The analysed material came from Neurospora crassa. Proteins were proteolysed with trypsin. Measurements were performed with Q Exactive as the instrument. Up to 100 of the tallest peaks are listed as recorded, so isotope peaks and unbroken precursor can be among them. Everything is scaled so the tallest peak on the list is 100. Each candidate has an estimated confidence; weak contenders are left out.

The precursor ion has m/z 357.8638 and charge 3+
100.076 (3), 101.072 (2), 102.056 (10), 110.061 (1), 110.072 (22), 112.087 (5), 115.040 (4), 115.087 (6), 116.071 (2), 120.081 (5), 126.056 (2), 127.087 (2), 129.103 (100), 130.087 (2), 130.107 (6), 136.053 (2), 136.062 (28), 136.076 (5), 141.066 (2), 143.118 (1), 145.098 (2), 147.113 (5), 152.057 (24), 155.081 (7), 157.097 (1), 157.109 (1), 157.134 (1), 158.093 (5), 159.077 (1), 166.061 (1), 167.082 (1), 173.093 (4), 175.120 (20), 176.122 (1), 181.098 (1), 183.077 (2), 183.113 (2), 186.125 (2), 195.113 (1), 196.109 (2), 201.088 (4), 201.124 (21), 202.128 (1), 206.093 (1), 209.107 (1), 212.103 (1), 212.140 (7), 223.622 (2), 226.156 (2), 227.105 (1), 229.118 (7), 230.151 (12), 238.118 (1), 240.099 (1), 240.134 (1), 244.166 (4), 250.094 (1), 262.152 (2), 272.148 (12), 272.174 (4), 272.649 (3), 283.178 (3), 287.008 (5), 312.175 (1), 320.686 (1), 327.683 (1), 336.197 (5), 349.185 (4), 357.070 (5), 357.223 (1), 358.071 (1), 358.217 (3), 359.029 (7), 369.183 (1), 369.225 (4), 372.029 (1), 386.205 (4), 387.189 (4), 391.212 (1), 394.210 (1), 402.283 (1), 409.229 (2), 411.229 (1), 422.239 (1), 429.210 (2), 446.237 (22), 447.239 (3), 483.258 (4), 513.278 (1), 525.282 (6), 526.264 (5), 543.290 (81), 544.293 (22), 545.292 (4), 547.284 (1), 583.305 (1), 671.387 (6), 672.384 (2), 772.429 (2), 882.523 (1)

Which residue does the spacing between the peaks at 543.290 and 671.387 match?
Observed 128.097, residue mass 128.095, matched to lysine (K).

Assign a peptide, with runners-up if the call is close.
  VEATKPPSSR: almost certain, 99%

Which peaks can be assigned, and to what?
- y5, 543.29
- y4, 446.24
- y5 iso1, 544.29
- a2, 201.12
- y1, 175.12
- y5²⁺, 272.15
- E immonium, 102.06
- b2, 229.12
- y6, 671.39
- y5-H2O, 525.28
- y5-NH3, 526.26
- y6²⁺, 336.20
- R-NH3 immonium, 112.09
- y1-NH3, 158.09
- y3, 349.19
- y5 iso2, 545.29
- y4 iso1, 447.24
- y5²⁺ iso1, 272.65
- y2, 262.15
- y4-NH3, 429.21
- y4²⁺, 223.62
- y7, 772.43
- y8²⁺, 422.24
- y1 iso1, 176.12
- y1-H2O, 157.11
- a2 iso1, 202.13
- y6-NH3²⁺, 327.68

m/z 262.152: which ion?
For m/z 262.152, the assignment is y2: the last 2 residues (SR), charge 1+.

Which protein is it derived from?
AdoMet-dependent rRNA methyltransferase spb1 (spb1, Q9P6V8), residues 178 to 187.